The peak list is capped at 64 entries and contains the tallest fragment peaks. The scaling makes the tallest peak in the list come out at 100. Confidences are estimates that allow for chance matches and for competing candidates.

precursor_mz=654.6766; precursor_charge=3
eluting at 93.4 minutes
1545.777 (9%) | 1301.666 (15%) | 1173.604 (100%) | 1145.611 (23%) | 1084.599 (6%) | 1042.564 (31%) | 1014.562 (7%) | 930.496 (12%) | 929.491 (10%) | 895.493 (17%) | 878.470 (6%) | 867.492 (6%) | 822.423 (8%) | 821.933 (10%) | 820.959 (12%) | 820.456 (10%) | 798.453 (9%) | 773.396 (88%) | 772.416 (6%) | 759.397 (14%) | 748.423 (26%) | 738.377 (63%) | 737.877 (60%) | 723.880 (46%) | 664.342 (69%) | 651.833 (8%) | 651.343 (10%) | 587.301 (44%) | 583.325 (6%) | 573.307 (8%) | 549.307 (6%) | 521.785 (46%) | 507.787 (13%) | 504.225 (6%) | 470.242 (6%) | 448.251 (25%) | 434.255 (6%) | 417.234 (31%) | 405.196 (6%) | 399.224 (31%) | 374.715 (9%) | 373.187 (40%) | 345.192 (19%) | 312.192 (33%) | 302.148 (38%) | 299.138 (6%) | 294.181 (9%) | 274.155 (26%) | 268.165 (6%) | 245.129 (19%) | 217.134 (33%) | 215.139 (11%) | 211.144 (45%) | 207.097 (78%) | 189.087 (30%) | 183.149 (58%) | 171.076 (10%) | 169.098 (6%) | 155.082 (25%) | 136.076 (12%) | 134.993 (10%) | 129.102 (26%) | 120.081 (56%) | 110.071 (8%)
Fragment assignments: {"207.097": "y2", "417.234": "y4", "245.129": "b2", "748.423": "b6", "374.715": "b6^2+", "895.493": "b7", "448.251": "b7^2+", "1042.564": "b8", "521.785": "b8^2+", "1173.604": "b9", "587.301": "b9^2+", "664.342": "b11^2+", "737.877": "b12^2+", "1545.777": "b13", "773.396": "b13^2+", "878.470": "b15^2+", "189.087": "y2-H2O", "399.224": "y4-H2O", "217.134": "a2", "1014.562": "a8", "1145.611": "a9", "155.082": "int(PG)", "169.098": "int(AP)", "183.149": "int(PL-CO)", "211.144": "int(PL)", "215.139": "int(LT)", "294.181": "int(PLT-H2O)", "302.148": "int(PGF)", "312.192": "int(PLT)", "373.187": "int(PGFA)", "470.242": "int(PGFAP)", "583.325": "int(PGFAPL)", "110.071": "imm(H)", "120.081": "imm(F)", "738.377": "b12^2+ M+1"}
Top candidate: PFPRLHFFMPGFAPLTS (almost certain, 99%)
Precursor error: +2.9 ppm | Matched intensity: 77% | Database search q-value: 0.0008 | Precursor neutral mass: 1961.008 Da | Residues whose order the peaks leave open: P1-F2, P3-H6, P10-G11, P14-L15, T16-S17

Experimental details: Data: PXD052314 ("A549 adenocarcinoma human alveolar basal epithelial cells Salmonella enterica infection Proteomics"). Organisms in this study: Escherichia coli and Homo sapiens. The sample: strain: A549; material: cells. The spectra come from peptides that were not subjected to protease digestion. Instrument: Orbitrap Exploris 480 (fragmentation by HCD).